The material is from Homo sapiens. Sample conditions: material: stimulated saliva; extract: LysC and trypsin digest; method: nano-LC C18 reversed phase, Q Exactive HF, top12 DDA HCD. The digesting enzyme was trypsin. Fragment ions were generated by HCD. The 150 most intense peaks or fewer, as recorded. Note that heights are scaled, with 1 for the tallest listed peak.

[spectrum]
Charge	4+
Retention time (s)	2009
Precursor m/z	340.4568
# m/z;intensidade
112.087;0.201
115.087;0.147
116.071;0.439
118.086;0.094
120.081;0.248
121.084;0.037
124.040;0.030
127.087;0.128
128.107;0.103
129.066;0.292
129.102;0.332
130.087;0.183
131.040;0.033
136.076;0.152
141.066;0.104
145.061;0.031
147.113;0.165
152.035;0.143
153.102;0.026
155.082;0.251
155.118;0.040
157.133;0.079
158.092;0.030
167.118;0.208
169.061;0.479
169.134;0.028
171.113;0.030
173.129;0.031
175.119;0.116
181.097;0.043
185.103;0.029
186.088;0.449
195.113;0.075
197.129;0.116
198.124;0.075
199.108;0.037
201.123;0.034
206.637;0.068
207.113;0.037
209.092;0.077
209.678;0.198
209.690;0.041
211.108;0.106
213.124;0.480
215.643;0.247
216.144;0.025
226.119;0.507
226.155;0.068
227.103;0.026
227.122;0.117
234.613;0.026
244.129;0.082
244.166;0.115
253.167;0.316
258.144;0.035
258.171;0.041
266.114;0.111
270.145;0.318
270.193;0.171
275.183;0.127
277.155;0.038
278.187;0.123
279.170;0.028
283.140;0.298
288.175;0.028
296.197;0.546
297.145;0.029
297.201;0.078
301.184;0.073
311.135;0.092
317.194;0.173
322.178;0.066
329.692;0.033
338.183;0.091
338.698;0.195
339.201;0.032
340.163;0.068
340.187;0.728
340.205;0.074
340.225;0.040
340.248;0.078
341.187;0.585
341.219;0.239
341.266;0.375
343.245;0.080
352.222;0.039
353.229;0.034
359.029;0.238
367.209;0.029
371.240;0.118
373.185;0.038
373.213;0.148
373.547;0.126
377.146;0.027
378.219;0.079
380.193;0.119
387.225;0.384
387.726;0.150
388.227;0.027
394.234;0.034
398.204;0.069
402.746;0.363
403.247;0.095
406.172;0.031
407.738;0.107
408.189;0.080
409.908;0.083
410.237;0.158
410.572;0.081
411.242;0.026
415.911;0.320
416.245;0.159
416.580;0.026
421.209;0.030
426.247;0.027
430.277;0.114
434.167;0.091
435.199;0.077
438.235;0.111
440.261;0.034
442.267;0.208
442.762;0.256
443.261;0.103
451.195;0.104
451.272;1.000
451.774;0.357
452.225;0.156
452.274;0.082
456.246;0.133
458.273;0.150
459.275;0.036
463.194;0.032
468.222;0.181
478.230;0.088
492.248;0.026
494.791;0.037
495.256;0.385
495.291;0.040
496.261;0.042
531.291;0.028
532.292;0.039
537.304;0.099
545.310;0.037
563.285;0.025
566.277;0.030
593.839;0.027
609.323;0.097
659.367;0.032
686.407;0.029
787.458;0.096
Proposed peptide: IRTSPTFRRPK
P(correct): 99%
Elemental formula: C60H103N21O15 | Calculated monoisotopic mass: 1357.7943 Da | Backbone bonds with an ion: 8 of 10 | Taxon: Homo sapiens | Neutral mass: 1357.798 Da | Residues whose order the peaks leave open: F7-R9
Identified fragments: 112.087 imm. R-NH3, 120.081 imm. F, 121.084 imm. F isotope, 127.087 b(2)-NH3^2+, 129.102 y(1)-H2O, 130.087 y(1)-NH3, 147.113 y(1), 226.155 y(2)-H2O, 244.166 y(2), 253.167 b(2)-NH3, 270.193 b(2), 301.184 y(7)^3+, 343.245 a(3), 352.222 y(5)^2+, 371.240 b(3), 394.234 y(6)-NH3^2+, 402.746 y(6)^2+, 403.247 y(6)^2+ isotope, 415.911 y(10)^3+, 416.245 y(10)^3+ isotope, 416.580 y(10)^3+ 2nd isotope, 430.277 a(4), 440.261 b(4)-H2O, 442.267 y(7)-H2O^2+, 442.762 y(7)-NH3^2+, 443.261 y(7)-NH3^2+ isotope, 451.272 y(7)^2+, 451.774 y(7)^2+ isotope, 452.274 y(7)^2+ 2nd isotope, 458.273 b(4), 459.275 b(4) isotope, 494.791 y(8)^2+, 495.291 y(8)^2+ isotope, 545.310 y(9)^2+, 686.407 y(5)-NH3, 787.458 y(6)-NH3